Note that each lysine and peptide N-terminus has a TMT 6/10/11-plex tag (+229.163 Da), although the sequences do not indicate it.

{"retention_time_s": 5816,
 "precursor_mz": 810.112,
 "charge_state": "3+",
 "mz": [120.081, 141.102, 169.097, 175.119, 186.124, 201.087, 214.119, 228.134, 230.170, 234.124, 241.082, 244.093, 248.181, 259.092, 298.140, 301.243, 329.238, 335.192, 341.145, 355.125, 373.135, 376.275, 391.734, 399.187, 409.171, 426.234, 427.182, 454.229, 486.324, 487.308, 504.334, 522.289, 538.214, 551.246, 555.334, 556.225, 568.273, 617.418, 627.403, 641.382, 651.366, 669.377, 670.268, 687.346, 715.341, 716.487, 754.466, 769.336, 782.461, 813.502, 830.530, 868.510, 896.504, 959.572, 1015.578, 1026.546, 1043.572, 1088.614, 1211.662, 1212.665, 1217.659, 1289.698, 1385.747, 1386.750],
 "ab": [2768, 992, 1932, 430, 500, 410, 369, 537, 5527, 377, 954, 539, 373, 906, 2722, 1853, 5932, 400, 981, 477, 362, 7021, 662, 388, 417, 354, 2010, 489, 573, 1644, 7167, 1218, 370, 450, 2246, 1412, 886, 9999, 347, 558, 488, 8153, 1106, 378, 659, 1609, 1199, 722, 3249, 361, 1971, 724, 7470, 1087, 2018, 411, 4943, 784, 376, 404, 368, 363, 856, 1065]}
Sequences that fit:
#1 VPENINFPAEEENVLQK (99%)
Modifications: only the fixed ones
Formula: C103[13C]8H176N24[15N]2O34
Calculated monoisotopic mass: 2427.3051 Da
Backbone bonds with an ion: 14 of 16
Protein match: Isoleucine--tRNA ligase, cytoplasmic (IleRS, Q8MSW0)
Protein positions: 13-29
Order not shown by the fragments: P2-E3, P8-A9
Fragment matches:
y3: 617.418
b4: 669.377
b6: 896.504
y2: 504.334
y1: 376.275
b1: 329.238
tag ion: 230.170
b7: 1043.572
b5: 782.461
Imm-F: 120.081
int PAE: 298.140
b3: 555.334
a7: 1015.578
int PAEE: 427.182
y5: 830.530
int PA: 169.097
a1: 301.243
y2-NH3: 487.308
y4: 716.487
int PAEEE: 556.225
a5: 754.466
int PAEEEN: 670.268
y6: 959.572
y10 isotope: 1386.750
int PA-CO: 141.102
int PEN: 341.145
int EE-H2O: 241.082
int EE: 259.092
int PENIN: 568.273
y10: 1385.747
y7: 1088.614
a6: 868.510
int PENINF: 715.341
y2-H2O: 486.324
a4: 641.382
int EN: 244.093
int NI: 228.134
int NV-CO: 186.124
int PENI: 454.229
b4-H2O: 651.366
int EEN-H2O: 355.125
b7-NH3: 1026.546
int AE: 201.087
b9 isotope: 1212.665
b9: 1211.662
int NV: 214.119
y8: 1217.659
int EEN: 373.135
y5-NH3: 813.502

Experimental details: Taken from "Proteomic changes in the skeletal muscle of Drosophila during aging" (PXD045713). Sample from Drosophila melanogaster. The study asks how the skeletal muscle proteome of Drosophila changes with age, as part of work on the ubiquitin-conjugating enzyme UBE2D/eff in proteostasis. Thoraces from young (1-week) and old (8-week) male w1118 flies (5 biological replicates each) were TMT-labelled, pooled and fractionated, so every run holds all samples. Sample details: run type: fraction series; strain: w1118; material: thorax (skeletal muscle), male; mixed conditions: age 1 week and 8 weeks; fraction: 12. Digestion was done with trypsin. Instrument: Orbitrap Fusion (fragmentation by HCD).